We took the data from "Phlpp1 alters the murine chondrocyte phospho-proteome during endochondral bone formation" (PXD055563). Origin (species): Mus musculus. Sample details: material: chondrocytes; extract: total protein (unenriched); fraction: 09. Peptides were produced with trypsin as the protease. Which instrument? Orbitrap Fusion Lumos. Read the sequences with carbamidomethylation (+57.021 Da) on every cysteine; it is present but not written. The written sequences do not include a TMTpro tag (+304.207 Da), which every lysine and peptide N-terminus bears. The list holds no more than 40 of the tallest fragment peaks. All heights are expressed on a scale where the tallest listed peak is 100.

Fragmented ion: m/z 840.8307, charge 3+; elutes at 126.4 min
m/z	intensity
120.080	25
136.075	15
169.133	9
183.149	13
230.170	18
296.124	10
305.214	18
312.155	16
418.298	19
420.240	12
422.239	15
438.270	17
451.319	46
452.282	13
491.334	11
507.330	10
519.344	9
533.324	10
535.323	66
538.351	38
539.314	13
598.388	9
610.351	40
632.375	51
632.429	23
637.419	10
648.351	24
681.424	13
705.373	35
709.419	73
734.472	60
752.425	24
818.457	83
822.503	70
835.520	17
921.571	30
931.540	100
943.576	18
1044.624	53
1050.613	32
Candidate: DLN[Deamidated]GILLLDTALQTPVSK
Certainty: almost certain
Modified residues: deamidation on N3
Elemental formula: C101[13C]14H196N22[15N]4O35
Error: -0.2 ppm
Intensity explained: 43%
Cleavages seen: 12 of 17
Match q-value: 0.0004
Species: Mus musculus
Order not shown by the fragments: L8-Q13
Fragment matches: cleaved tag (305.214); b1 (420.240); y1 (451.319); b2 (533.324); y2 (538.351); y3 (637.419); b3 (648.351); b4 (705.373); y4 (734.472); b5 (818.457); y5 (835.520); b6 (931.540); b7 (1044.624)